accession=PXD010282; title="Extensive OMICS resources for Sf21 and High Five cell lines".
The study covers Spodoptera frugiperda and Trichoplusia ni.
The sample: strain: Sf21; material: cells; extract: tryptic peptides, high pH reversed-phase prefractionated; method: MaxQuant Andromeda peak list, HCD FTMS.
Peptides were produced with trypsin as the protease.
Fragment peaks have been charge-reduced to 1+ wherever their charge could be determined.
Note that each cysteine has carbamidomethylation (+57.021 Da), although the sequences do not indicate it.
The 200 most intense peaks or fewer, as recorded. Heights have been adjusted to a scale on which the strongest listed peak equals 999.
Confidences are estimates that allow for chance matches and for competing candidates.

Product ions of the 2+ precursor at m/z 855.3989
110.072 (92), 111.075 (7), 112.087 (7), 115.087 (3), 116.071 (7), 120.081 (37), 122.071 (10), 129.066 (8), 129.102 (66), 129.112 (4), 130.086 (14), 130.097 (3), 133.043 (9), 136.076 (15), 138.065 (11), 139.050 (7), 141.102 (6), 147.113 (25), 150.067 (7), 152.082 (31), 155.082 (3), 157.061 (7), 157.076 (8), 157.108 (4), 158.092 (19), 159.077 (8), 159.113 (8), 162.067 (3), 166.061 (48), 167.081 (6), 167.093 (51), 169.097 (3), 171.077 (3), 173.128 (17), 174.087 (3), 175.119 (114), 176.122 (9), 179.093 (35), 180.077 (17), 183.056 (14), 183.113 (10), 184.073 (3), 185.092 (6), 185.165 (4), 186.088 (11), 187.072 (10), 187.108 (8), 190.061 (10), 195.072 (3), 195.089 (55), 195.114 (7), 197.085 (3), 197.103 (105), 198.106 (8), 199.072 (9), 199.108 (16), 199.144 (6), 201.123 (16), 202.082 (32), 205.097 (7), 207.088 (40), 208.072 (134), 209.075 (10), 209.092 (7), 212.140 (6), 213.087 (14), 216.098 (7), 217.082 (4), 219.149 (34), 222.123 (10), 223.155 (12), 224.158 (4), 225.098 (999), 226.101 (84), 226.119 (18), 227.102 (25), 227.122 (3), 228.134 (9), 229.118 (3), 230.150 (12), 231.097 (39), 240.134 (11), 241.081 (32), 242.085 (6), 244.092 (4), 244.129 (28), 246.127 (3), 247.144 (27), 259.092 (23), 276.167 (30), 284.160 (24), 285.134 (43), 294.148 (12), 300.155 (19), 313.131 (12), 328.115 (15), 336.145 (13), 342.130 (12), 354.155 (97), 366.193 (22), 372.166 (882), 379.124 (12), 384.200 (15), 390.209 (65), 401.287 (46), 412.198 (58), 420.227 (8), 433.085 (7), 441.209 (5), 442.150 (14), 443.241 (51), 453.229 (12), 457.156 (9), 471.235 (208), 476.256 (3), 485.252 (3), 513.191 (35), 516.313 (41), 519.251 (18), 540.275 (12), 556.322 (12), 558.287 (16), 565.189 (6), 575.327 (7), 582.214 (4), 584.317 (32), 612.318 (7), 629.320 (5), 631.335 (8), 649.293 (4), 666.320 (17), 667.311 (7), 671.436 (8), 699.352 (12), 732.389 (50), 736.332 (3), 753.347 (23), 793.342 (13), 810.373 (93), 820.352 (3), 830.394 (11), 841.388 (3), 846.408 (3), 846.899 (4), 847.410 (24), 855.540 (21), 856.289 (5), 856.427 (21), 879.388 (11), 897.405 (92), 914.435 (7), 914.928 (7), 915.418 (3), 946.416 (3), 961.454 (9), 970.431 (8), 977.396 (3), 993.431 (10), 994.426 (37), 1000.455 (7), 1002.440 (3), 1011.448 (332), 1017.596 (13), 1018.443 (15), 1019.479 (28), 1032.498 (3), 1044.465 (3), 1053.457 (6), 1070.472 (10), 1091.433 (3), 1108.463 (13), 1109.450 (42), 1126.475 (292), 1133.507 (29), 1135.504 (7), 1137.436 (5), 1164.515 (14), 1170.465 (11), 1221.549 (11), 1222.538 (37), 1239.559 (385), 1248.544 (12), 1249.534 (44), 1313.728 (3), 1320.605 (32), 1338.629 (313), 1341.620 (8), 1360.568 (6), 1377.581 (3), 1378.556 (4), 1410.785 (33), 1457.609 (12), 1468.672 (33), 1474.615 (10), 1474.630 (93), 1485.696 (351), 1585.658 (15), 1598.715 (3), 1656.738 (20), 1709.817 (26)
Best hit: SHFVIDNSGSFENTR (confidence 0.99)
Error: +1.6 ppm; Bond coverage: 13 of 14; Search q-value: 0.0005; Measured neutral mass: 1708.783 Da; Residues whose order the peaks leave open: S1-H2
Annotated peaks: 110.072: imm(H); 111.075: imm(H) isotope; 112.087: imm(R-NH3); 120.081: imm(F); 129.112: imm(R); 157.108: y1-H2O+; 158.092: y1-NH3+; 174.087: int NS-CO; 175.119: y1+; 176.122: y1+ isotope; 184.073: int NS-H2O; 197.103: a2+; 198.106: a2+ isotope; 201.123: int ID-CO; 202.082: int NS; 207.088: b2-H2O+; 216.098: int NT; 219.149: int FV-CO; 225.098: b2+; 226.101: b2+ isotope; 227.102: b2+ 2nd isotope; 229.118: int ID; 244.092: int EN; 247.144: int FV; 276.167: y2+; 285.134: int HF; 354.155: b3-H2O+; 372.166: b3+; 384.200: int HFV; 390.209: y3+; 443.241: a4+; 453.229: b4-H2O+; 471.235: b4+; 519.251: y4+; 556.322: a5+; 584.317: b5+; 649.293: y5-NH3+; 666.320: y5+; 699.352: b6+; 736.332: y6-NH3+; 753.347: y6+; 793.342: y7-NH3+; 810.373: y7+; 879.388: y8-H2O+; 897.405: y8+; 993.431: y9-H2O+; 994.426: y9-NH3+; 1011.448: y9+; 1044.465: b10+; 1108.463: y10-H2O+; 1109.450: y10-NH3+; 1126.475: y10+; 1221.549: y11-H2O+; 1222.538: y11-NH3+; 1239.559: y11+; 1338.629: y12+; 1468.672: y13-NH3+; 1485.696: y13+